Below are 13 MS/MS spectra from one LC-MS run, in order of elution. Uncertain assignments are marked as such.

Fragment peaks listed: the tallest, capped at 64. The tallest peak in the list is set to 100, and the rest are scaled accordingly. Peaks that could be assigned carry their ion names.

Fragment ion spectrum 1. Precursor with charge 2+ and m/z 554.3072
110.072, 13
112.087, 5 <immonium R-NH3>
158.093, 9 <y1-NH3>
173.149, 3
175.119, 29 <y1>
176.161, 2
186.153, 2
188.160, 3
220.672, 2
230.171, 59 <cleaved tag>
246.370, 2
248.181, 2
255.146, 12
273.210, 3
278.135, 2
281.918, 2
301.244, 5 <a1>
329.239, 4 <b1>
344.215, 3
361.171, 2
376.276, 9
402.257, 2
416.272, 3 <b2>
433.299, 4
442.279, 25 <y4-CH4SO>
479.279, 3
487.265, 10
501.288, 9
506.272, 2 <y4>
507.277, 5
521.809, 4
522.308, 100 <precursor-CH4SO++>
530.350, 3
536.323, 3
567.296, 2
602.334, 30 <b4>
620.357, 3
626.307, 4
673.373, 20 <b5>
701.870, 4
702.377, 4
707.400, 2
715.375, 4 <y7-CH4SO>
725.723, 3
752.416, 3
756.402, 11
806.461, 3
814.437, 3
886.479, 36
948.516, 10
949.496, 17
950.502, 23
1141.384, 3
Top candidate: [TMT6plex]-VSADAM[Oxidation]LR
Est. probability: 65%
Not ruled out: other - 35%

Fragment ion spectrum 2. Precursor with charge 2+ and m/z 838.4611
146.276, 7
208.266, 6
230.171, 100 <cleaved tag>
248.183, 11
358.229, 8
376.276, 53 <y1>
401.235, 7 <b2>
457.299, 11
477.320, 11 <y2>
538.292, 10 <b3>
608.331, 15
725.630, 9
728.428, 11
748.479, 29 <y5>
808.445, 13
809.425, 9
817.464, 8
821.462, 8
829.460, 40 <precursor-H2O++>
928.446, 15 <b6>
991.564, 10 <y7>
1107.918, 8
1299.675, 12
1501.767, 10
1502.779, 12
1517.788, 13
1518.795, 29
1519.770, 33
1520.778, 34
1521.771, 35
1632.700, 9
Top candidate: [TMT6plex]-GNHFQDGTITK[TMT6plex]
Est. probability: 80%
Not ruled out: other - 20%

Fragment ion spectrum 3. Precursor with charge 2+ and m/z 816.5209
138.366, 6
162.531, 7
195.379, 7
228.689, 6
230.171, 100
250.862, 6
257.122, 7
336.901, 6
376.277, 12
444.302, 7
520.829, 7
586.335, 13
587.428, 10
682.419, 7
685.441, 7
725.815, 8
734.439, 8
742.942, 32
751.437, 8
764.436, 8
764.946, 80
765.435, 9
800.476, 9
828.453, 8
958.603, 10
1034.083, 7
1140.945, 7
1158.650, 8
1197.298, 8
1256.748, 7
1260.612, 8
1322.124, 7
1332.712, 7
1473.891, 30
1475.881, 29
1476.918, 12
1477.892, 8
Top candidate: unknown

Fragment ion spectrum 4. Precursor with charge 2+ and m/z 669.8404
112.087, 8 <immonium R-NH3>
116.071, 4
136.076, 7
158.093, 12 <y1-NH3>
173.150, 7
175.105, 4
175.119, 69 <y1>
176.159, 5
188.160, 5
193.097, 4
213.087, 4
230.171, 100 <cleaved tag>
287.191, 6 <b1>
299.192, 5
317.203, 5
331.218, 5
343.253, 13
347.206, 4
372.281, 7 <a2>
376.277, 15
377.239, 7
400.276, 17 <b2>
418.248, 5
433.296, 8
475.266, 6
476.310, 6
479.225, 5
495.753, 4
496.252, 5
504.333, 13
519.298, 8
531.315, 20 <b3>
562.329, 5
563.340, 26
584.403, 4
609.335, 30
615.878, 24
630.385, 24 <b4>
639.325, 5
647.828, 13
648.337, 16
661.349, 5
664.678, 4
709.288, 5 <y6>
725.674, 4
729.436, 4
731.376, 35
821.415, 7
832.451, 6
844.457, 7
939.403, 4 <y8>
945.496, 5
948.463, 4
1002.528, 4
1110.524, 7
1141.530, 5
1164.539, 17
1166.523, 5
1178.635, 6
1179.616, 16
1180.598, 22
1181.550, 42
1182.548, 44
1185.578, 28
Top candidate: [TMT6plex]-GLMVTC[Carbamidomethyl]GTDR
Est. probability: 60%
Not ruled out: other - 40%

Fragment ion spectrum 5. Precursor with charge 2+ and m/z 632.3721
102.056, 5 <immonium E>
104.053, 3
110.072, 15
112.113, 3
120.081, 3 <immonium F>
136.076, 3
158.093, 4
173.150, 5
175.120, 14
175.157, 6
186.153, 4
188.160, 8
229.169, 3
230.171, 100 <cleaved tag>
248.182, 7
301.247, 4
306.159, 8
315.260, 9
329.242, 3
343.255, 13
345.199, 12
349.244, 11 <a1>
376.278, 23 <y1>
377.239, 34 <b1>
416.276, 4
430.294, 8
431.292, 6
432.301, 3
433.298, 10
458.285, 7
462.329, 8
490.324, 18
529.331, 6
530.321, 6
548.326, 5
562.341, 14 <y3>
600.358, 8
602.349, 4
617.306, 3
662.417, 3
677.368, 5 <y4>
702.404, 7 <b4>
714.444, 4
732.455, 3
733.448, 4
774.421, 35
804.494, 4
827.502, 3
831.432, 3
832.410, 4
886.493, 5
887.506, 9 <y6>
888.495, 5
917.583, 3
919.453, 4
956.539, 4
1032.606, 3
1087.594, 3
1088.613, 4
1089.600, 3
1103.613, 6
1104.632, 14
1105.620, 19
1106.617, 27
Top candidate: [TMT6plex]-FPLDGEK[TMT6plex]
Est. probability: 30%
Not ruled out: [TMT6plex]-FPEVEGK[TMT6plex] - 20%; other - 50%
The fragments do not clearly separate these candidates.

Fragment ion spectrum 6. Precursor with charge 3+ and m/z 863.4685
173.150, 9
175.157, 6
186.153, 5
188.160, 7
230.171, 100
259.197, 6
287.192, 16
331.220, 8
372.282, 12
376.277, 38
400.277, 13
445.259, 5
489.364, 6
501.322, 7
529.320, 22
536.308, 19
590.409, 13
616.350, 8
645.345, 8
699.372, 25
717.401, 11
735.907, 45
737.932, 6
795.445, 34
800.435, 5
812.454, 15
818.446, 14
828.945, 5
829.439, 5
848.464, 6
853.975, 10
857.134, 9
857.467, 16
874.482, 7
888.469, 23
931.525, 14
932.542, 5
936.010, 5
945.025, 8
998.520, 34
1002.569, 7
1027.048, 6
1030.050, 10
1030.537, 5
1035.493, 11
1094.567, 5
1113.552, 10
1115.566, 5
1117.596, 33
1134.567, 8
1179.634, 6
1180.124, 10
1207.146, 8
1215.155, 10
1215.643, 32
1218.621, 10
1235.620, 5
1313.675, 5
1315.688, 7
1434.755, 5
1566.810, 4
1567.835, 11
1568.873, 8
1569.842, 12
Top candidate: none found

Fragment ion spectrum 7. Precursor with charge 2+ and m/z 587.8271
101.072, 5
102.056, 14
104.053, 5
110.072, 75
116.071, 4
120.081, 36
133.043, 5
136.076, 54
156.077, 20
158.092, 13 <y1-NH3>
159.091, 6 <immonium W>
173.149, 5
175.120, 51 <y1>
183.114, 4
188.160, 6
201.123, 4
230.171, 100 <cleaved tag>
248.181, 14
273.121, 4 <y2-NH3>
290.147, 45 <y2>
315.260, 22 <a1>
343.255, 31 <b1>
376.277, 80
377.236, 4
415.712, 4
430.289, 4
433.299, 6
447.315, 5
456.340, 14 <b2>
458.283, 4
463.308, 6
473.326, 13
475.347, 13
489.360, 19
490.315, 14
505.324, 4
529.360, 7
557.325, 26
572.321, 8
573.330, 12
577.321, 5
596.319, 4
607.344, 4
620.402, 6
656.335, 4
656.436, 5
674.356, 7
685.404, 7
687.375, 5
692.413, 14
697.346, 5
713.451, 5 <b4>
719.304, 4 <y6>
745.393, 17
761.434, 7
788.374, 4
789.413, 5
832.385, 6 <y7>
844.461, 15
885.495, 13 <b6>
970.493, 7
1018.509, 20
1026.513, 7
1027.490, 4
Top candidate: [TMT6plex]-LLWAGDDR
Est. probability: 60%
Not ruled out: other - 40%

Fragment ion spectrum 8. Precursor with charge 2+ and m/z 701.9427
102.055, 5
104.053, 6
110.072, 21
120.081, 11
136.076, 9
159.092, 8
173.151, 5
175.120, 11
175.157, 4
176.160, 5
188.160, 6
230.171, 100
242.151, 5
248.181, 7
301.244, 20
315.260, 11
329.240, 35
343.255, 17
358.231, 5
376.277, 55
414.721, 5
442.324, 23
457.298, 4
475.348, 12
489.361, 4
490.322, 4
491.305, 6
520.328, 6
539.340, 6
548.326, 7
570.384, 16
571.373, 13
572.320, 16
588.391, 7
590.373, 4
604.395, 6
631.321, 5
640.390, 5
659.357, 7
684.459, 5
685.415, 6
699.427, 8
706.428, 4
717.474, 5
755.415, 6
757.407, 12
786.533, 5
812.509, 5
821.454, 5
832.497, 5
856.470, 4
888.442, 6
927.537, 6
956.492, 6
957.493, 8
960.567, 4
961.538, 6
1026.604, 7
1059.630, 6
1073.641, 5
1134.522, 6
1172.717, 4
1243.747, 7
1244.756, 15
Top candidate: unidentified

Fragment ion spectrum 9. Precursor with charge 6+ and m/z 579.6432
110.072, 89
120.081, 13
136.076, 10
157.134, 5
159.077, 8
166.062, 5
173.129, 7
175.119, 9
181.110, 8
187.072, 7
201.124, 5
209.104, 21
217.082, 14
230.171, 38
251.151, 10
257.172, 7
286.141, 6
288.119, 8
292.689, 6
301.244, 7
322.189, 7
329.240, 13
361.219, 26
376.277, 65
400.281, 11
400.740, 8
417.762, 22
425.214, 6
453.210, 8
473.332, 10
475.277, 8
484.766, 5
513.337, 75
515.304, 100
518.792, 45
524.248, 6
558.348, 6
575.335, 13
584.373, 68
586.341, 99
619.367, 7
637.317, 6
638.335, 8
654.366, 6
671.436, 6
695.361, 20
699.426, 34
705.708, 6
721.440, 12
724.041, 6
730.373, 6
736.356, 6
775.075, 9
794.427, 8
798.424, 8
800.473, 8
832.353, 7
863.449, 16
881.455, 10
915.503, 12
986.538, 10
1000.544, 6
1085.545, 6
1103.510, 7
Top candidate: no peptide assigned

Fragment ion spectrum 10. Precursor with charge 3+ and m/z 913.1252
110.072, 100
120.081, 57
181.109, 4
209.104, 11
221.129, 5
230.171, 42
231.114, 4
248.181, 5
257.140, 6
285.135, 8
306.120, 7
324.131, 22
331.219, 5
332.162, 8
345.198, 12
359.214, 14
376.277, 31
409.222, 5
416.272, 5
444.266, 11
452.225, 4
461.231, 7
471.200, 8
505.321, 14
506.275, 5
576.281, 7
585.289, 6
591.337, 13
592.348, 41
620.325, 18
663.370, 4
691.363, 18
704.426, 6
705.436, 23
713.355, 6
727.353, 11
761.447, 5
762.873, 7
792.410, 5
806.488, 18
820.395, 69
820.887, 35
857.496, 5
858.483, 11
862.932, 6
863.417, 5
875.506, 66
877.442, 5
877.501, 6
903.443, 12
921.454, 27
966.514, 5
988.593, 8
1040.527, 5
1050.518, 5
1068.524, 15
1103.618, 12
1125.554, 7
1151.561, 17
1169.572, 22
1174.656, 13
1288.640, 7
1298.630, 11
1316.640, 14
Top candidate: no peptide assigned

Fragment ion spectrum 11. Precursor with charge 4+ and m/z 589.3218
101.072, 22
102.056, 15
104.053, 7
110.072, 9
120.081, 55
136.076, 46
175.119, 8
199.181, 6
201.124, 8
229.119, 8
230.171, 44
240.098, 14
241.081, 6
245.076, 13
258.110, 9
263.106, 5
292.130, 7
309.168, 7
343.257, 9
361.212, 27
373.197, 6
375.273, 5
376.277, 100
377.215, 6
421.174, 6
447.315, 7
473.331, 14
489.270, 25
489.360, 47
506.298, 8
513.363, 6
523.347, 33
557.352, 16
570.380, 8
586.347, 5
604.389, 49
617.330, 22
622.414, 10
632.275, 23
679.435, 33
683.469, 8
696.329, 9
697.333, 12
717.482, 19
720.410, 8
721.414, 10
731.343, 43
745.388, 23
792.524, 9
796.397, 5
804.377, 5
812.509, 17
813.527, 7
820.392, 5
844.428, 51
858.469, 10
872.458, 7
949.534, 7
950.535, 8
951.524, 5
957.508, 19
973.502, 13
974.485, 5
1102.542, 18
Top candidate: not identified

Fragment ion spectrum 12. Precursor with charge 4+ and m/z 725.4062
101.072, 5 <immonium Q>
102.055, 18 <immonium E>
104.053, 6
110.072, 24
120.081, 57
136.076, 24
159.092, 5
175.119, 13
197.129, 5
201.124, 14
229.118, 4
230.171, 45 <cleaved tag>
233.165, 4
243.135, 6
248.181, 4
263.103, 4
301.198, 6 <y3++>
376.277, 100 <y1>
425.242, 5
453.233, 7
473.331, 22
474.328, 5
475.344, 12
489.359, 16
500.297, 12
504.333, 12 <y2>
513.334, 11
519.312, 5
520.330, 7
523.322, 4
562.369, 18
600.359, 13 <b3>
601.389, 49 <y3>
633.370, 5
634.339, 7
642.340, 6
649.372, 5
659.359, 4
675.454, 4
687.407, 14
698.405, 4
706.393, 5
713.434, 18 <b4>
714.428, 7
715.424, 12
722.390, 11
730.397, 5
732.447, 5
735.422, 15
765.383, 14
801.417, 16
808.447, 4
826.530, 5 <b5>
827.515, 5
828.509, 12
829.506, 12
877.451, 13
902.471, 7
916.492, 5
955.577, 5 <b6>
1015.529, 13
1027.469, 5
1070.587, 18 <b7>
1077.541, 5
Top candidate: [TMT6plex]-IQEIIEDLEAQVTLEC[Carbamidomethyl]AIPQK[TMT6plex]
Est. probability: 90%

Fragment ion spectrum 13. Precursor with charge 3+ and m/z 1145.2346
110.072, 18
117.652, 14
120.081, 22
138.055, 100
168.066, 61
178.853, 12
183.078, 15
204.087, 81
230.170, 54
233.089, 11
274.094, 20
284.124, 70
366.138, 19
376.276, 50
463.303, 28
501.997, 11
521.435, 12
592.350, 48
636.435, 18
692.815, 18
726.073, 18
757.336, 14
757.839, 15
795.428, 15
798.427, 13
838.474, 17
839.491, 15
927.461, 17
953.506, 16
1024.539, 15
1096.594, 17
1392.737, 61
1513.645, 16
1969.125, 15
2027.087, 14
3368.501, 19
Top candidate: no peptide assigned

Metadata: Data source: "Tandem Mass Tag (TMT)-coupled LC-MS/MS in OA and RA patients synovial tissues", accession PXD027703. Source species: Homo sapiens. Sample details: run type: fraction series; material: synovial tissue; mixed groups: rheumatoid arthritis pools and osteoarthritis pools; extract: high pH reversed-phase peptide fraction. The proteins underwent trypsin digestion. MS2 spectra: HCD, acquired on Q Exactive.